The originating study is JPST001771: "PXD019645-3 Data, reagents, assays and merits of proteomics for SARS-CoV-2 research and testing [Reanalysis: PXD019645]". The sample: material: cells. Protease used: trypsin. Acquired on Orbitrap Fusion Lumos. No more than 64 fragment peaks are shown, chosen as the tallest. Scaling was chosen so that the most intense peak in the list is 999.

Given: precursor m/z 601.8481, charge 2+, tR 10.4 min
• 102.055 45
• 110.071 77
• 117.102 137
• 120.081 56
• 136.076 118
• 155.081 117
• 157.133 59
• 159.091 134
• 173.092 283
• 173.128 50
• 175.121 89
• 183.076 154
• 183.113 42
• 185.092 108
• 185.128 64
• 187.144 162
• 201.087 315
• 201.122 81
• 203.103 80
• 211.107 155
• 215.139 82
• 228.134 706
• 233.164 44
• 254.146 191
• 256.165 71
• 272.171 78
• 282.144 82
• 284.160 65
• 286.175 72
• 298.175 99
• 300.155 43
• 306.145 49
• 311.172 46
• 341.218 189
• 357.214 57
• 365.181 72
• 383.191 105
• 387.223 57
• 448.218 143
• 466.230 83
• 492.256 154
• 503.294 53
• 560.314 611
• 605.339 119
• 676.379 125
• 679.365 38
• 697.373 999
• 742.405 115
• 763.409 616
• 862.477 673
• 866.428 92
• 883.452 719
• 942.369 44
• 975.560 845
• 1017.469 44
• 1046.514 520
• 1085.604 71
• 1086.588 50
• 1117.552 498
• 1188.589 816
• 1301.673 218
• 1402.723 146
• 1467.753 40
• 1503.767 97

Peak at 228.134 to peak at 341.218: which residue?
A difference of 113.084 is observed; it matches leucine or isoleucine (L/I), residue mass 113.084.

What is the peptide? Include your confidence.
VQIVSAIGYPR - confident

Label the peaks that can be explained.
975.56: y9; 228.13: b2; 862.48: y8; 763.41: y7; 341.22: b3; 211.11: b2-NH3; 492.26: y4; 676.38: y6; 605.34: y5; 136.08: imm(Y); 175.12: y1; 272.17: y2; 1085.60: y10-H2O; 1086.59: y10-NH3
Likely interfering peptide: EAVTTIAAYWHGTQVR [z=3] - 201.09: b2; 300.16: b3; 503.29: y4; 560.31: y5; 697.37: y6; 883.45: y7; 1046.51: y8; 1117.55: y9; 1188.59: y10; 1301.67: y11; 1402.72: y12; 1503.77: y13